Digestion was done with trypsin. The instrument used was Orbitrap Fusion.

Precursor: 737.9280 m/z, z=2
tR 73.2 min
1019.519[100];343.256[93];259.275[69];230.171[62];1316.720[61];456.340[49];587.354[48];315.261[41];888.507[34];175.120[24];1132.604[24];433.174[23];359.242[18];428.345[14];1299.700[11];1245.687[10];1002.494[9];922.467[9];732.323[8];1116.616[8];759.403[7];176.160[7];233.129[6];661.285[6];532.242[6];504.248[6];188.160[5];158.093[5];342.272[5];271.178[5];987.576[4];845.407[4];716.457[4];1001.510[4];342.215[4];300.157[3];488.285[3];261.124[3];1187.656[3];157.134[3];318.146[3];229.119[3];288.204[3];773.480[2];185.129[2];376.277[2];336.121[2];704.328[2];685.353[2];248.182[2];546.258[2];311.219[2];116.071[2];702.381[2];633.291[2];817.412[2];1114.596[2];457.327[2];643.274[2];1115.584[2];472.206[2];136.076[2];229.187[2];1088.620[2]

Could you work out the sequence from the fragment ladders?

A precursor at m/z 737.9280 with charge 2+ means a neutral mass of 1473.841 Da.

Starting from water plus a proton (19.018), the y series reads from the C-terminus:
y1 175.120: +156.102 = R
y2 288.204: +113.084 = L/I
y3 359.242: +71.038 = A
y4 488.285: +129.043 = E
y5 587.354: +99.069 = V
y6 702.381: +115.027 = D
y7 759.403: +57.022 = G
y8 922.467: +163.064 = Y
y9 1019.519: +97.052 = P
y10 1132.604: +113.085 = L/I
MH+ - last y ion: 342.24 = L/I with the terminal +229.16

b series, read from the N-terminus, beginning at a proton (1.007):
b1 343.256: +342.249 = L/I with the terminal +229.16
b2 456.340: +113.084 = L/I
b4 716.457: +260.117 = a gap that fits L/I + M(+15.99), or P + Y (order open)
b5 773.480: +57.023 = G
b6 888.507: +115.027 = D
b7 987.576: +99.069 = V
b8 1116.616: +129.040 = E
b9 1187.656: +71.040 = A
From the last b ion up to MH+ less water: 269.18 = a gap that fits L/I + R (order open)

This spectrum was matched to (+229.16)-LIPYGDVEALR, which has a computed mass of 1473.839 Da. Caveat: nothing in these steps tells L from I.

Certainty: 99%
Marked peaks: immonium Y = 136.076 | int AL-CO = 157.134 | y1-NH3 = 158.093 | y1 = 175.120 | int AL = 185.129 | int VE = 229.119 | whole tag = 230.171 | int PY-CO = 233.129 | int PY = 261.124 | y2-NH3 = 271.178 | y2 = 288.204 | int VEA = 300.157 | a1 = 315.261 | int PYG = 318.146 | int YGD = 336.121 | y3-NH3 = 342.215 | b1 = 343.256 | y3 = 359.242 | a2 = 428.345 | int PYGD = 433.174 | b2 = 456.340 | y4 = 488.285 | int PYGDV = 532.242 | y5 = 587.354 | int PYGDVE = 661.285 | y6-NH3 = 685.353 | y6 = 702.381 | b4 = 716.457 | y7 = 759.403 | b5 = 773.480 | b6 = 888.507 | y8 = 922.467 | b7 = 987.576 | y9-H2O = 1001.510 | y9-NH3 = 1002.494 | y9 = 1019.519 | a8 = 1088.620 | y10-H2O = 1114.596 | y10-NH3 = 1115.584 | b8 = 1116.616 | y10 = 1132.604 | b9 = 1187.656